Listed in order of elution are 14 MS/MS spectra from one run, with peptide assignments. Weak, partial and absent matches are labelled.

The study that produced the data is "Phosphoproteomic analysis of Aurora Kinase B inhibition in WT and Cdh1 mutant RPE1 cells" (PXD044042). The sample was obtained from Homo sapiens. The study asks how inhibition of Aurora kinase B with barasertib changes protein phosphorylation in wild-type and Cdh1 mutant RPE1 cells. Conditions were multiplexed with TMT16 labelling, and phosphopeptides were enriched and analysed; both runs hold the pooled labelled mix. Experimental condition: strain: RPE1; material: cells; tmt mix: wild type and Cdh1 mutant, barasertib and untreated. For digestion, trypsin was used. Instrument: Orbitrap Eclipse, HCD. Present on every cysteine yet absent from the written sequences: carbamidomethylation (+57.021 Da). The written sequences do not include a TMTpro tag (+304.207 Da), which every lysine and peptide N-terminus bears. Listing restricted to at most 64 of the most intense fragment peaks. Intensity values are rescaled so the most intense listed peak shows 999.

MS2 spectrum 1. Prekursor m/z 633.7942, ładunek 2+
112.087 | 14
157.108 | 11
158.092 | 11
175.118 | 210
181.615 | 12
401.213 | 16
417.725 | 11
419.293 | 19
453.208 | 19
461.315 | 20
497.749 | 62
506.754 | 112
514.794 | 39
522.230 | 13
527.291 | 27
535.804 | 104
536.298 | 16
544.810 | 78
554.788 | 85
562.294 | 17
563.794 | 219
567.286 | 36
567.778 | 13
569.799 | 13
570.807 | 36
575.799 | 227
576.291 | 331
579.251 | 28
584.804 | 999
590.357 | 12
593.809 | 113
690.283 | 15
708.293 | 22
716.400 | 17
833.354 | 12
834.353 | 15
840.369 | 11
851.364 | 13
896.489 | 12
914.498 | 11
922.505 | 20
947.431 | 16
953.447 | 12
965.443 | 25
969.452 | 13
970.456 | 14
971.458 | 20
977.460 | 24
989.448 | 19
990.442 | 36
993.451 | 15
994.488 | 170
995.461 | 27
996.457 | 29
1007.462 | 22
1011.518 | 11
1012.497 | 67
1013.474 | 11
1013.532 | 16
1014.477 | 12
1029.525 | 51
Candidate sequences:
1) REGS(+79.97)YDR [99%]
Species: Homo sapiens
Order not fixed by the main ion series: G3-S4, Y5-D6
Fragment matches: imm. R-NH3 = 112.087, y1-H2O = 157.108, y1-NH3 = 158.092, y1 = 175.118, y3 = 453.208, b1 = 461.315, b6-H3PO4^2 = 497.749, y4-H3PO4 = 522.230, y5-H3PO4 = 579.251, precursor-H3PO4^2 = 584.804, b2 = 590.357, y6-H3PO4 = 708.293, b4-H3PO4 = 716.400, b6-H3PO4 = 994.488

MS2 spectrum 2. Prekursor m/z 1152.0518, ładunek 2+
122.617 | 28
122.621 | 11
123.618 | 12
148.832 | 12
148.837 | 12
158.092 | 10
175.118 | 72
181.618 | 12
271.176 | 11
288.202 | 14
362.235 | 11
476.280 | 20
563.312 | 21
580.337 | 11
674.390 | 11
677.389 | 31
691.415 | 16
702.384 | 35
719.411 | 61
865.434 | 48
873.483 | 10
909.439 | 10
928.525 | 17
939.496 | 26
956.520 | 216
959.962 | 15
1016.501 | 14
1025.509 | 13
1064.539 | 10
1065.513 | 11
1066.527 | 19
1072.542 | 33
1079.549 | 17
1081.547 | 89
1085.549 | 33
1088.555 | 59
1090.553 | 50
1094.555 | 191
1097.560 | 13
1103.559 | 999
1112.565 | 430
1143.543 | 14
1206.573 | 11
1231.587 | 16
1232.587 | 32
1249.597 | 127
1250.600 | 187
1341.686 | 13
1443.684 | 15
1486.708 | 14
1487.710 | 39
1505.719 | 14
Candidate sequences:
1) GNSRPGT(+79.97)PSAEGGSTSSTLR [99%]
Species: Homo sapiens
Order not fixed by the main ion series: P5-G6, P8-S9, A10-E11, G12-T18
Fragment matches: y1-NH3 = 158.092, y1 = 175.118, y2-NH3 = 271.176, y2 = 288.202, b1 = 362.235, b2 = 476.280, b3 = 563.312, a4 = 691.415, b4-NH3 = 702.384, b4 = 719.411, y9 = 865.434, b6 = 873.483, b7-H3PO4 = 956.520, y11 = 1065.513, precursor-NH3^2 = 1143.543, y13-H2O = 1231.587, y13 = 1249.597, y13 isotope = 1250.600, y16-H3PO4 = 1486.708

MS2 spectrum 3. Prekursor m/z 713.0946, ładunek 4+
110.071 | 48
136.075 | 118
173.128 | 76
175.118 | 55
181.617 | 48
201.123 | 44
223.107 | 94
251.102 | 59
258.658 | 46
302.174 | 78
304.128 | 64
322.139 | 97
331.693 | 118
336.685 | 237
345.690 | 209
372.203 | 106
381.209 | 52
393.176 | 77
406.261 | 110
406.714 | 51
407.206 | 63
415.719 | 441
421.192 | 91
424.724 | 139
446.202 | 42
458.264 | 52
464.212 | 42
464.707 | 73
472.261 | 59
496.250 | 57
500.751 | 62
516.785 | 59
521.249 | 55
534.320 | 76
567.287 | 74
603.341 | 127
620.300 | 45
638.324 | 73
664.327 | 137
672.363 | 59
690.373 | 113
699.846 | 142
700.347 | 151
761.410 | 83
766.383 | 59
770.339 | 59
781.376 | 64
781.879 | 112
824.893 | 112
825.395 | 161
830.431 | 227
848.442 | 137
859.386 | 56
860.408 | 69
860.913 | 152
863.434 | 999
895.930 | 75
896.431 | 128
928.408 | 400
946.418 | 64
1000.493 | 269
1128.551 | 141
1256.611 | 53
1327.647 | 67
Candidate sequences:
1) TQS(+79.97)SASLAASYAAQQHPQAAASYR [95%]
Species: Homo sapiens
Order not fixed by the main ion series: S3-A5, A21-Y23
Fragment matches: imm. H = 110.071, imm. Y = 136.075, int. SL-CO = 173.128, y1 = 175.118, int. SL = 201.123, int. SY-CO = 223.107, int. SY = 251.102, int. ASY-H2O = 304.128, int. ASY = 322.139, int. AASY = 393.176, b1 = 406.261, y3-H2O = 407.206, y4 = 496.250, y9^2 = 500.751, y14^3 = 521.249, b2 = 534.320, y5 = 567.287, b3-H3PO4 = 603.341, y11-NH3^2 = 620.300, y6 = 638.324, y12^2 = 664.327, b4-H3PO4 = 690.373, y13^2 = 699.846, y13^2 isotope = 700.347, b5-H3PO4 = 761.410, y7 = 766.383, b4-H2O = 770.339, y14^2 = 781.376, y14^2 isotope = 781.879, y15^2 = 824.893, y15^2 isotope = 825.395, b6-H3PO4 = 848.442, b5 = 859.386, y16^2 = 860.408, y8 = 863.434, y17^2 = 895.930, y17^2 isotope = 896.431, b6-H2O = 928.408, b6 = 946.418, y9 = 1000.493, y10 = 1128.551, y11 = 1256.611, y12 = 1327.647

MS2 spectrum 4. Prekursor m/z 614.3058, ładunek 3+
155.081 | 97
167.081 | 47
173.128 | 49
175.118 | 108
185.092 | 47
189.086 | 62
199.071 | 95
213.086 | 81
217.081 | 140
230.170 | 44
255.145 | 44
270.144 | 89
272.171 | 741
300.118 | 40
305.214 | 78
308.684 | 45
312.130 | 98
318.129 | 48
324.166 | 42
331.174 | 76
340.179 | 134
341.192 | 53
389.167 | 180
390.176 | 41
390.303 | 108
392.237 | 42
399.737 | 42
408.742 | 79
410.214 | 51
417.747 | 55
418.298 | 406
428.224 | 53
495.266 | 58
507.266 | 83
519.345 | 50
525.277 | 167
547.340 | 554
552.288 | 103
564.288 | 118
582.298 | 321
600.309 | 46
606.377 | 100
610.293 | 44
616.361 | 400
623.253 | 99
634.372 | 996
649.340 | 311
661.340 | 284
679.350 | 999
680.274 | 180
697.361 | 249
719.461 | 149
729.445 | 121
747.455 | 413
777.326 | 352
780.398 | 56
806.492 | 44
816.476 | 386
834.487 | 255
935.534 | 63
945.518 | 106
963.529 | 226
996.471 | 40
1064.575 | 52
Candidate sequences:
1) LESLSETPGPSS(+79.97)PR [98%]
Species: Homo sapiens
Order not fixed by the main ion series: P10-S12
Fragment matches: int. PG = 155.081, int. PS-H2O = 167.081, y1 = 175.118, int. PS = 185.092, int. ES-CO = 189.086, int. ES-H2O = 199.071, int. ES = 217.081, y2-NH3 = 255.145, y2 = 272.171, int. SET-H2O = 300.118, whole tag = 305.214, y5^2 = 312.130, int. SET = 318.129, y7-H3PO4^2 = 340.179, y3-H3PO4 = 341.192, y7^2 = 389.167, a1 = 390.303, b1 = 418.298, y4-H3PO4 = 428.224, a2 = 519.345, y5-H3PO4 = 525.277, b2 = 547.340, y6-H3PO4 = 582.298, a3 = 606.377, b3-H2O = 616.361, y5 = 623.253, b3 = 634.372, y7-H3PO4 = 679.350, y6 = 680.274, a4 = 719.461, b4-H2O = 729.445, b4 = 747.455, y7 = 777.326, y8-H3PO4 = 780.398, a5 = 806.492, b5-H2O = 816.476, b5 = 834.487, a6 = 935.534, b6-H2O = 945.518, b6 = 963.529, y10-H3PO4 = 996.471, b7 = 1064.575

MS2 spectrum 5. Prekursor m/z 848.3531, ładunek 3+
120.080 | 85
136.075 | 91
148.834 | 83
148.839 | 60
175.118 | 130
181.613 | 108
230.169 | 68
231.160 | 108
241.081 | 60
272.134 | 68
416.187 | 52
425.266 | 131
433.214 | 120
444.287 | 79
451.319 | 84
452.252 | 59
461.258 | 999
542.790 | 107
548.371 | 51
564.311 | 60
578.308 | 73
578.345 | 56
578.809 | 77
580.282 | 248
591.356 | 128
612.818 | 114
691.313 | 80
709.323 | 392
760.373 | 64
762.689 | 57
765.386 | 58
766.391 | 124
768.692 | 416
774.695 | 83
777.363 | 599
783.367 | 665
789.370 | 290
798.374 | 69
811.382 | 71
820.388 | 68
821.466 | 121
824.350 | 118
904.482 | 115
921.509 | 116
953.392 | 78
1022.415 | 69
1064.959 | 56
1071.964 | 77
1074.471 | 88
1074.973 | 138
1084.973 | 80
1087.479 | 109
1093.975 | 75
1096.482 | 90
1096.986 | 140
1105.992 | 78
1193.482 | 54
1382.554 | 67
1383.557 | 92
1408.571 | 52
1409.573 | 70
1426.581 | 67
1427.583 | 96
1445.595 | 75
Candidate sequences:
1) RFPTDYAS(+79.97)TS(+79.97)EDEFGSNR [80%]
2) RFPTDYAS(+79.97)T(+79.97)SEDEFGSNR [10%]
3) RFPTDYAST(+79.97)S(+79.97)EDEFGSNR [5%]
The doubt is over which residue is modified.
Species: Homo sapiens
Fragment matches (first sequence): imm. F = 120.080, imm. Y = 136.075, y1 = 175.118, b1^2 = 231.160, y2-NH3 = 272.134, y4-NH3 = 416.187, y4 = 433.214, b5-H2O^2 = 452.252, b5^2 = 461.258, b6^2 = 542.790, b7^2 = 578.308, b7^2 isotope = 578.809, y5 = 580.282, b2-NH3 = 591.356, b8-H3PO4^2 = 612.818, y6-H2O = 691.313, y6 = 709.323, y7 = 824.350, b5-NH3 = 904.482, b5 = 921.509, y8 = 953.392, y9-H3PO4 = 1022.415

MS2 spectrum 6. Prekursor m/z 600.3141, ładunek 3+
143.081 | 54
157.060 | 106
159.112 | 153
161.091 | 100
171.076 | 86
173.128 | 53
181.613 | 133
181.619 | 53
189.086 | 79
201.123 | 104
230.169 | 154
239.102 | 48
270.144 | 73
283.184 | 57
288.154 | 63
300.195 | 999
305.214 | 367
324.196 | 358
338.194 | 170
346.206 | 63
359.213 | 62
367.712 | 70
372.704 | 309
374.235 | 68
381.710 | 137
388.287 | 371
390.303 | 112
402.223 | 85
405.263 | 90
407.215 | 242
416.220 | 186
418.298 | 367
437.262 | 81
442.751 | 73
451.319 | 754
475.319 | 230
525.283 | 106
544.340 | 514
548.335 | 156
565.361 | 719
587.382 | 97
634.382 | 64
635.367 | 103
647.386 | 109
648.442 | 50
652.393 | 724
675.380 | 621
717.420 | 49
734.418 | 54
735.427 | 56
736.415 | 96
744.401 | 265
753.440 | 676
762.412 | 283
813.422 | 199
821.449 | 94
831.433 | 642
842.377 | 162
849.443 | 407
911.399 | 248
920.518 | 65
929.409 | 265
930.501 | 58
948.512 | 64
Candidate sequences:
1) IGS(+79.97)MSSVTSNK [99%]
Species: Homo sapiens
Order not fixed by the main ion series: S3-V7
Fragment matches: int. TS-CO = 161.091, int. TS-H2O = 171.076, int. VT-CO = 173.128, int. TS = 189.086, int. VT = 201.123, int. SVT-H2O = 270.144, y2^2 = 283.184, int. SVT = 288.154, whole tag = 305.214, a1 = 390.303, b1 = 418.298, y1 = 451.319, b2 = 475.319, b3-H3PO4 = 544.340, y2-NH3 = 548.335, y2 = 565.361, y3-H2O = 634.382, y3-NH3 = 635.367, y3 = 652.393, b4-H3PO4 = 675.380, y4-H2O = 735.427, y4-NH3 = 736.415, y4 = 753.440, b5-H3PO4 = 762.412, b5-H2O = 842.377, b6-H3PO4 = 849.443, b6-H2O = 929.409, b7-H3PO4 = 948.512

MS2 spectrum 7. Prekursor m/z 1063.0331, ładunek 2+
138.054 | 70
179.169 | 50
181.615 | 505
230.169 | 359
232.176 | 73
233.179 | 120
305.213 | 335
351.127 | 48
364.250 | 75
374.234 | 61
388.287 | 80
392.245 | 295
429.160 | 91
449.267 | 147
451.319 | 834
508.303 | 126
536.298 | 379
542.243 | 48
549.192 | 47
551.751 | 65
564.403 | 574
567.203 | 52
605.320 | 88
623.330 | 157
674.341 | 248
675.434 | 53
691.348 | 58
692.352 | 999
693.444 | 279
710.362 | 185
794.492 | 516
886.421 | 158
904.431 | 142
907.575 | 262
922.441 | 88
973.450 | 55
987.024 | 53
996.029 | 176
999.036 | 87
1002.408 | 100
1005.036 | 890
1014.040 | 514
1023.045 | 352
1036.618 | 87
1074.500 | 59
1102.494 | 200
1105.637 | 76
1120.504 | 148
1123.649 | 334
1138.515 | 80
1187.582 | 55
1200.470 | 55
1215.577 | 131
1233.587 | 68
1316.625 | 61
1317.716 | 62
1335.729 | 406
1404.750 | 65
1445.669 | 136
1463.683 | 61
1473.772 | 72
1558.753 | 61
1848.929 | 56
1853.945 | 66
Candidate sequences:
1) SGSSS(+79.97)PDSEITELK [99%]
Species: Homo sapiens
Order not fixed by the main ion series: P6-D7
Fragment matches: whole tag = 305.213, a1 = 364.250, b1 = 392.245, int. PDSE = 429.160, b2 = 449.267, y1 = 451.319, a3 = 508.303, b3 = 536.298, int. PDSEI = 542.243, y2 = 564.403, b4-H2O = 605.320, b4 = 623.330, y3-H2O = 675.434, b5-H3PO4 = 692.352, y3 = 693.444, y4 = 794.492, b7-H3PO4 = 904.431, y5 = 907.575, b7 = 1002.408, precursor-H3PO4^2 = 1014.040, y6 = 1036.618, y7-H2O = 1105.637, b9-H3PO4 = 1120.504, y7 = 1123.649, b9-H2O = 1200.470, b10-H3PO4 = 1233.587, y9-H2O = 1317.716, y9 = 1335.729, y10-H3PO4 = 1404.750, b12-H3PO4 = 1463.683

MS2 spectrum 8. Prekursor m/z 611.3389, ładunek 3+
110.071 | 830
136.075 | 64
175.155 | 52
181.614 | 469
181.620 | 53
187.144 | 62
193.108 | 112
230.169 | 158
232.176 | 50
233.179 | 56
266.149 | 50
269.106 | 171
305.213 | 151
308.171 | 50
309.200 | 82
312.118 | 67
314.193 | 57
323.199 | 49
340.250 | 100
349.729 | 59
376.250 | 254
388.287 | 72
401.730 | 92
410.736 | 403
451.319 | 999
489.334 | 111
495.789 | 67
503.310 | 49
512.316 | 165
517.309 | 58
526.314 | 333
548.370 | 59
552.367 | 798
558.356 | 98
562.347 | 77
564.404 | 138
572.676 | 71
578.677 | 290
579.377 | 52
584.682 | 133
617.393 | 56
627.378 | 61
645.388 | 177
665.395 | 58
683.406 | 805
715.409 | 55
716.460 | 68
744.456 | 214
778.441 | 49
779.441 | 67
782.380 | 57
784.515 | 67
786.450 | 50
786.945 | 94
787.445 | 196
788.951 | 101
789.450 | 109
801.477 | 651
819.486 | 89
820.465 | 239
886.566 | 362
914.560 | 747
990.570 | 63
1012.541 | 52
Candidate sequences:
1) ALS(+79.97)SVGLHMTK [80%]
2) ALSS(+79.97)VGLHMTK [15%]
The doubt is over which residue is modified.
Species: Homo sapiens
Fragment matches (first sequence): imm. H = 110.071, int. HM = 269.106, whole tag = 305.213, int. GLH = 308.171, b1 = 376.250, y4-H2O^2 = 401.730, y4^2 = 410.736, y1 = 451.319, b2 = 489.334, y6^2 = 495.789, b8-H3PO4^2 = 526.314, y2 = 552.367, b3-H3PO4 = 558.356, precursor-H3PO4^3 = 578.677, b4-H3PO4 = 645.388, y3-H2O = 665.395, y3 = 683.406, b5-H3PO4 = 744.456, b6-H3PO4 = 801.477, y4 = 820.465, b7-H3PO4 = 914.560, y6 = 990.570, b7 = 1012.541

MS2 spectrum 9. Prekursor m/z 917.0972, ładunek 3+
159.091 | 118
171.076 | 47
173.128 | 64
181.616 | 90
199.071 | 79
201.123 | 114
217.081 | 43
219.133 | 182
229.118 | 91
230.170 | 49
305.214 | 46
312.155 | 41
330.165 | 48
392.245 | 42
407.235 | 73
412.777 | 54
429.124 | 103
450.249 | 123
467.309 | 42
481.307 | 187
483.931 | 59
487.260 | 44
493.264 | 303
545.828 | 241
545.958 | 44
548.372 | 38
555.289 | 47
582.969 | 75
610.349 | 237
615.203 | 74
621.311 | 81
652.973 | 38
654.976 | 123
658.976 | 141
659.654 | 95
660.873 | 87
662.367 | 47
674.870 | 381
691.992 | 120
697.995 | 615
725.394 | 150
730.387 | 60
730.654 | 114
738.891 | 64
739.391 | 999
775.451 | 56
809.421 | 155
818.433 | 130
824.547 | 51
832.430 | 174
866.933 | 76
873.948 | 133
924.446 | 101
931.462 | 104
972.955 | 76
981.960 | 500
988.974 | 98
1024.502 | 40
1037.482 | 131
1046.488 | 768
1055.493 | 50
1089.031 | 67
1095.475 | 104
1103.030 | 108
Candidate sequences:
1) SKHEEEEWT(+79.97)DDDLVESL [99%]
Species: Homo sapiens
Order not fixed by the main ion series: T9-D12, L13-E15, S16-L17
Fragment matches: imm. W = 159.091, int. ES-H2O = 199.071, y2-H2O = 201.123, int. ES = 217.081, y2 = 219.133, int. DL = 229.118, whole tag = 305.214, y3-H2O = 330.165, b1 = 392.245, b2^2 = 412.777, b3^2 = 481.307, b4^2 = 545.828, b5^2 = 610.349, b6^2 = 674.870, b7-H2O^2 = 730.387, b7^2 = 739.391, b2 = 824.547, b8^2 = 832.430, b9-H3PO4^2 = 873.948, b10-H3PO4^2 = 931.462, b11-H3PO4^2 = 988.974, b12-H3PO4^2 = 1046.488, b12^2 = 1095.475, b13-H3PO4^2 = 1103.030

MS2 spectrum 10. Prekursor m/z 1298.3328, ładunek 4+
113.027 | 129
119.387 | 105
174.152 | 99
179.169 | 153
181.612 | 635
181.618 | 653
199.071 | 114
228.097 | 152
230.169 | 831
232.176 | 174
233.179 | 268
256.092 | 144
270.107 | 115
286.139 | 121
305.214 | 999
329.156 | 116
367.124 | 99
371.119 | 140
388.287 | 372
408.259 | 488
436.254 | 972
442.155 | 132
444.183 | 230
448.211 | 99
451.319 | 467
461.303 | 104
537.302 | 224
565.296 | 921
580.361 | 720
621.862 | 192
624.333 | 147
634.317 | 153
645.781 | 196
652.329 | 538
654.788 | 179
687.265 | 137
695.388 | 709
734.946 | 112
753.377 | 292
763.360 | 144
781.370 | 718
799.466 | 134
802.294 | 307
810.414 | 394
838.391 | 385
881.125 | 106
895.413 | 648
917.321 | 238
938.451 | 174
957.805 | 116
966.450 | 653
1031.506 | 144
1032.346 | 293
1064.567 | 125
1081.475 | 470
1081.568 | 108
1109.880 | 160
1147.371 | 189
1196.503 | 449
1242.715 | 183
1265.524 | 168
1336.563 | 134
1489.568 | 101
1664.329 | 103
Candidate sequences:
1) MESEGGADDS(+79.97)AEEGDLLDDDDNEDRGDDQLELIKDDEK [90%]
Species: Homo sapiens
Order not fixed by the main ion series: S10-L30
Fragment matches: int. GDL = 286.139, whole tag = 305.214, int. DRG = 329.156, a1 = 408.259, b1 = 436.254, int. DRGD = 444.183, y1 = 451.319, a2 = 537.302, b2 = 565.296, y2 = 580.361, y5^2 = 621.862, a3 = 624.333, b3-H2O = 634.317, b3 = 652.329, y3 = 695.388, y7^2 = 734.946, a4 = 753.377, b4-H2O = 763.360, b4 = 781.370, y8^2 = 799.466, y4 = 810.414, b5 = 838.391, b6 = 895.413, a7 = 938.451, b7 = 966.450, b8 = 1081.475, b9 = 1196.503, y5 = 1242.715, b10-H3PO4 = 1265.524, b11-H3PO4 = 1336.563

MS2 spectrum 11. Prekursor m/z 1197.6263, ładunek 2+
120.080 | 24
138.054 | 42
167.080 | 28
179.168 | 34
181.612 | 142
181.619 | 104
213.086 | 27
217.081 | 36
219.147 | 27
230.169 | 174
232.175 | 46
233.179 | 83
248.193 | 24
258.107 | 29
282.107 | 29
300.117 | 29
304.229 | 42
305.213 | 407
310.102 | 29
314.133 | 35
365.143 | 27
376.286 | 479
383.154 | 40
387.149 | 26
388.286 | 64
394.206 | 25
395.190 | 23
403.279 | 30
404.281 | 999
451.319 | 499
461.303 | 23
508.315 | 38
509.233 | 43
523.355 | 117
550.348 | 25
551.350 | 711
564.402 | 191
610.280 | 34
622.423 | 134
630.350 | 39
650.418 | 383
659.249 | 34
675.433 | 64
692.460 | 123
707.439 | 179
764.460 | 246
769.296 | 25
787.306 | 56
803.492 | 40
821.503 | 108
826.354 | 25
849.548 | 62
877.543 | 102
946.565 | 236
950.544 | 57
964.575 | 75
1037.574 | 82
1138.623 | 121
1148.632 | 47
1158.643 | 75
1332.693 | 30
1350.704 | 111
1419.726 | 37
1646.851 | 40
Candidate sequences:
1) VFVGGLS(+79.97)PDTSEEQIK [99%]
Species: Homo sapiens
Order not fixed by the main ion series: P8-D9
Fragment matches: imm. F = 120.080, int. PD = 213.086, int. DT = 217.081, int. EQ = 258.107, whole tag = 305.213, int. PDT = 314.133, a1 = 376.286, int. EEQ = 387.149, b1 = 404.281, y1 = 451.319, a2 = 523.355, b2 = 551.350, y2 = 564.402, a3 = 622.423, b3 = 650.418, int. PDTSEE = 659.249, y3-NH3 = 675.433, y3 = 692.460, b4 = 707.439, b5 = 764.460, y4-H2O = 803.492, y4 = 821.503, a6 = 849.548, b6 = 877.543, b7-H3PO4 = 946.565, y5 = 950.544, y6 = 1037.574, y7 = 1138.623, precursor-H3PO4^2 = 1148.632, b9-H3PO4 = 1158.643, y9-H2O = 1332.693, y9 = 1350.704, y10-H3PO4 = 1419.726, y13-H3PO4 = 1646.851

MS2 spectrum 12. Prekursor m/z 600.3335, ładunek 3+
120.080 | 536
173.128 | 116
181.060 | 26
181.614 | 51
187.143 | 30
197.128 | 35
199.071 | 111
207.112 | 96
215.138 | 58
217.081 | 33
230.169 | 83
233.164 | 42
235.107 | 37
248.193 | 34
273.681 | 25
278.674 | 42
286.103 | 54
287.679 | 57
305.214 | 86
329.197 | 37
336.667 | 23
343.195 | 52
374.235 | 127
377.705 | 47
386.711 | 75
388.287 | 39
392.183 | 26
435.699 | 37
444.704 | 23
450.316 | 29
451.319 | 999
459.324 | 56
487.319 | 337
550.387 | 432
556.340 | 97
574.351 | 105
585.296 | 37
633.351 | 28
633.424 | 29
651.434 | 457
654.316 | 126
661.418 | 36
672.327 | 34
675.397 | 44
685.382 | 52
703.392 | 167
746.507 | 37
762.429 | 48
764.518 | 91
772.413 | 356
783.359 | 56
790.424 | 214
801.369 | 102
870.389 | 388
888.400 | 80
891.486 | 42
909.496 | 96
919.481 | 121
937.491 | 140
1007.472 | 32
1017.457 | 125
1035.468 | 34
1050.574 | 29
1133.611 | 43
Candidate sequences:
1) S(+79.97)ISESFLTVK [99%]
Species: Homo sapiens
Order not fixed by the main ion series: S1-I2
Fragment matches: imm. F = 120.080, int. LT-CO = 187.143, int. LT-H2O = 197.128, int. SE-H2O = 199.071, int. SF-CO = 207.112, int. LT = 215.138, int. SE = 217.081, int. SF = 235.107, whole tag = 305.214, y1 = 451.319, b2-H3PO4 = 487.319, y2 = 550.387, b3-H3PO4 = 574.351, b2 = 585.296, y3-H2O = 633.424, y3 = 651.434, b3-H2O = 654.316, b3 = 672.327, b4-H3PO4 = 703.392, y4-H2O = 746.507, y4 = 764.518, b4-H2O = 783.359, b5-H3PO4 = 790.424, b4 = 801.369, b5-H2O = 870.389, b5 = 888.400, b6-H3PO4 = 937.491, a6 = 1007.472, b6-H2O = 1017.457, b6 = 1035.468, b7-H3PO4 = 1050.574

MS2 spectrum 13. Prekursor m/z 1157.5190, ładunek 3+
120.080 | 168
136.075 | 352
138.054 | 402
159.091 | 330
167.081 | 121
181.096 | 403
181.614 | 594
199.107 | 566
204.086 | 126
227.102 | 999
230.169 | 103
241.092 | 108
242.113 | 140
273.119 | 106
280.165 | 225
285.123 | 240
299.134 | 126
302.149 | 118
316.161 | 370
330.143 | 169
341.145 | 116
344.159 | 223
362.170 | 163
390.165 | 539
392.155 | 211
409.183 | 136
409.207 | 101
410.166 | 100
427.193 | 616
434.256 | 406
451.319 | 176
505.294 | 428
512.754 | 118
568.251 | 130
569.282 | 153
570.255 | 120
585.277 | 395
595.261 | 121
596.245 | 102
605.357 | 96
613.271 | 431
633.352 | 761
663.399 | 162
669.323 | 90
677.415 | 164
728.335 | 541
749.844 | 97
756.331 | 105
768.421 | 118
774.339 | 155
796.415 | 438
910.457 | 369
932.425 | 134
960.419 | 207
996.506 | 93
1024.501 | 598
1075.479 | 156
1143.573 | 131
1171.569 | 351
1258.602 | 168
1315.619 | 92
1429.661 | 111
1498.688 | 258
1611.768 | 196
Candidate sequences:
1) EAQYNNFSGNS(+79.97)LPEYPTVPSYPGSGQWP [90%]
Species: Homo sapiens
Order not fixed by the main ion series: S11-V18, P19-Y21, P22-Q26, W27-P28
Fragment matches: imm. F = 120.080, imm. Y = 136.075, imm. W = 159.091, int. PT-H2O = 181.096, int. PT = 199.107, int. PE = 227.102, int. PGS = 242.113, int. SGQ = 273.119, int. PGSG = 299.134, y2 = 302.149, int. YPT-H2O = 344.159, int. YPT = 362.170, int. PEY = 390.165, int. YNN = 392.155, int. PGSGQ = 427.193, b1 = 434.256, b2 = 505.294, a3 = 605.357, y6-H2O = 613.271, b3 = 633.352, y7 = 728.335, a4 = 768.421, b4 = 796.415, b5 = 910.457, y9-H2O = 960.419, a6 = 996.506, b6 = 1024.501, y10 = 1075.479, a7 = 1143.573, b7 = 1171.569, b8 = 1258.602, b9 = 1315.619, b10 = 1429.661, b11-H3PO4 = 1498.688, b12-H3PO4 = 1611.768

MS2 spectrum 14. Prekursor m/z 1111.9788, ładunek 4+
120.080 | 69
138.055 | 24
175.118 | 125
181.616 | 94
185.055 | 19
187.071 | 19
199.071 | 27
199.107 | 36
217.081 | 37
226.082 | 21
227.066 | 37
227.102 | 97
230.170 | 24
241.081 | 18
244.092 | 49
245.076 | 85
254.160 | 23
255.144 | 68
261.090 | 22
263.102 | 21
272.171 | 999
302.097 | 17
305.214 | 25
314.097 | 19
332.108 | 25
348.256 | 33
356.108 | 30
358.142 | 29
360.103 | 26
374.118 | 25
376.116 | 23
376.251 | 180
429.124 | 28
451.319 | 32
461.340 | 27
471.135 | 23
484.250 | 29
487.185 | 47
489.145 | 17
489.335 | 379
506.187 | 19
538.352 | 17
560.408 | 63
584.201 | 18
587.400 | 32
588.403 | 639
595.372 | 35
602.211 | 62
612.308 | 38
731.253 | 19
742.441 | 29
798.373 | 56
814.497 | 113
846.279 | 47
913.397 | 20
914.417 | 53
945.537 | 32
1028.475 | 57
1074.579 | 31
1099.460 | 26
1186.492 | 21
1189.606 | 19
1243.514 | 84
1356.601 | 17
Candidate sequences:
1) ALVPEMEDEDEEDDSEDAINEFDFLGSGEDGEGAPDPR [90%]
Species: Homo sapiens
Order not fixed by the main ion series: P4-E5, E9-F24, G28-E29, G31-E32, G33-A34, P35-D36
Fragment matches: imm. F = 120.080, y1 = 175.118, int. DA = 187.071, int. SE-H2O = 199.071, int. PE-CO = 199.107, int. SE = 217.081, int. NE-H2O = 226.082, int. ED-H2O = 227.066, int. PE = 227.102, int. NE = 244.092, int. ED = 245.076, y2-H2O = 254.160, y2-NH3 = 255.144, int. EM = 261.090, int. FD = 263.102, y2 = 272.171, int. GED = 302.097, whole tag = 305.214, int. DSE-H2O = 314.097, int. DSE = 332.108, a1 = 348.256, int. EDE-H2O = 356.108, int. PEM = 358.142, int. DED = 360.103, int. EDE = 374.118, int. MED = 376.116, b1 = 376.251, a2 = 461.340, y4 = 484.250, int. PEME = 487.185, int. EDED = 489.145, b2 = 489.335, int. NEFD = 506.187, a3 = 560.408, b3 = 588.403, int. PEMED = 602.211, y6 = 612.308, int. PEMEDE = 731.253, y8 = 798.373, b5 = 814.497, y9 = 913.397, b6 = 945.537, b7 = 1074.579, y11 = 1099.460, y12 = 1186.492, b8 = 1189.606, y13 = 1243.514, y14 = 1356.601